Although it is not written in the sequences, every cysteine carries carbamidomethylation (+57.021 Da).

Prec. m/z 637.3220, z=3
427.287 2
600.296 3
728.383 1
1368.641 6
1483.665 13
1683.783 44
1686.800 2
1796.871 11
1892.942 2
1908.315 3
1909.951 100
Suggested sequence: IIK(+72.02)DGEQHEDLNEVAK, 40%; alternatively something else, 60%
Annotation:
427.287 2 n/a
600.296 3 n/a
728.383 1 b6
1368.641 6 y12
1483.665 13 y13
1683.783 44 y14
1686.800 2 n/a
1796.871 11 y15
1892.942 2 n/a
1908.315 3 n/a
1909.951 100 p

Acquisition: The biological source of the sample is Mus musculus. The sample: material: kidney. The proteins had been digested by trypsin. Instrument = timsTOF Pro. Peaks come from MaxQuant's processed lists, in which most multiply charged fragments are given as 1+.